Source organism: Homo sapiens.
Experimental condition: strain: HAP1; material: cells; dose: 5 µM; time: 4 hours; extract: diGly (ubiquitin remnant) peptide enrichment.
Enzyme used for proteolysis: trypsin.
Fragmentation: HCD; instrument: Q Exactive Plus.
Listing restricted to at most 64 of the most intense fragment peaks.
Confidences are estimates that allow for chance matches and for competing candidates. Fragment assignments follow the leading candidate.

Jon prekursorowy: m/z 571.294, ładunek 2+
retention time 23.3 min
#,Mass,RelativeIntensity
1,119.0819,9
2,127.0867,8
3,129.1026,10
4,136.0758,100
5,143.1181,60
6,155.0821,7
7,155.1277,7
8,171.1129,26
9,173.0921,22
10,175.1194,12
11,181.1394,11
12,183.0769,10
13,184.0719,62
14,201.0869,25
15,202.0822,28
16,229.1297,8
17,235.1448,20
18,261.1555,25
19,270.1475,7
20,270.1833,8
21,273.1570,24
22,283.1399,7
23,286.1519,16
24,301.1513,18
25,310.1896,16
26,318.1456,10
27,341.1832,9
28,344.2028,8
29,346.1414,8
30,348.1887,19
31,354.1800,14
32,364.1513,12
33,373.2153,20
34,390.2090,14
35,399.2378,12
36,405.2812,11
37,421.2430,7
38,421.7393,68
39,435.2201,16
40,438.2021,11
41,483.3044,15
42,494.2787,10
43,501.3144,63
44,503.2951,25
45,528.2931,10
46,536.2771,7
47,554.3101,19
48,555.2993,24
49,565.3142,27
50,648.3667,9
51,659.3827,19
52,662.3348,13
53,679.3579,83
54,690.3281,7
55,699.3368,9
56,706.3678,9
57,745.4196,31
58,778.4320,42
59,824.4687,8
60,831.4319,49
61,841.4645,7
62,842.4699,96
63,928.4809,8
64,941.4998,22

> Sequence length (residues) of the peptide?
Length: 10 residues.

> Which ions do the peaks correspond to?
y1 +R(+6.02) (181.1394) | y4 +NQA (494.2787) | y5 +A (565.3142) | y6 +N (679.3579) | y7 +V (778.4320) | y8 +Y (941.4998) | b2 +EA (201.0869) | b3 +Y (364.1513) | y6-NH3 (662.3348) | b2-H2O (183.0769) | b3-H2O (346.1414) | a2 (173.0921) | imm(Y) (136.0758)

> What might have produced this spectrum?
EAYVNANQAR(+6.02) (prob. 90%)

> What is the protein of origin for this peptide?
Mini-chromosome maintenance complex-binding protein (MCMBP, Q9BTE3), residues 143 to 152.

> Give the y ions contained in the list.
y1, y4, y5, y6, y7 and y8.

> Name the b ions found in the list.
b2 and b3.

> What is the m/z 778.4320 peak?
The ion y7 gives the peak at m/z 778.4320; it corresponds to the last 7 residues (VNANQAR), charge 1+.